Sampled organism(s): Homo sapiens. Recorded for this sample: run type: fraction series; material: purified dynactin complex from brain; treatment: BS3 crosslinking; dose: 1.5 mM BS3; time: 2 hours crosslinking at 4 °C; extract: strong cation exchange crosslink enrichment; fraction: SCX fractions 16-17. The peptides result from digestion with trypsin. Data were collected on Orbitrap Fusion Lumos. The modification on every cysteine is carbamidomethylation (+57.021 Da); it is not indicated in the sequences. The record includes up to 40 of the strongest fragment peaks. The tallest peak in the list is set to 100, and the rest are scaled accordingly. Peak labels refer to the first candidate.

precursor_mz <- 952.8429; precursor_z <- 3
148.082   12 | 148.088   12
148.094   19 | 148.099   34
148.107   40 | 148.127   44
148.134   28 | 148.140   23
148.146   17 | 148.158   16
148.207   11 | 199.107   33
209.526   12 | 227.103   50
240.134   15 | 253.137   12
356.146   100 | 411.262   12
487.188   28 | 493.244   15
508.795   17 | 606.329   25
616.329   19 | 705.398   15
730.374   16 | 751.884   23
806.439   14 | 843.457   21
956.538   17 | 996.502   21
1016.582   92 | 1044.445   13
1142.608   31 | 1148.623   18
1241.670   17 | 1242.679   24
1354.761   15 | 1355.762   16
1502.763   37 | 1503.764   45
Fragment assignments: 493.244 = y4+, 606.329 = y5+, 705.398 = y6+, 806.439 = y7+, 1016.582 = y9+, 508.795 = y9++, 1502.763 = y13+, 751.884 = y13++, 616.329 = b6+, 730.374 = b7+, 843.457 = b8+, 956.538 = b9+, 1142.608 = b11+, 1241.670 = b12+, 1354.761 = b13+, 356.146 = int. PEE, 411.262 = int. PITV, 487.188 = int. PEEM, 1242.679 = b12+ isotope, 1355.762 = b13+ isotope, 1503.764 = y13+ isotope
Rank 1: AKTDSINILADVLPEEMPITVLQSMK [0.90]
Mods: none
Chemical formula: C125H214N30O41S2
Theoretical neutral mass: 2855.5024 Da
Error: +1.6 ppm
Protein's organism: Homo sapiens
Neutral mass: 2855.507 Da
Stretches of unproven order: A1-I6, A10-D11, P14-M17, P18-I19, Q23-K26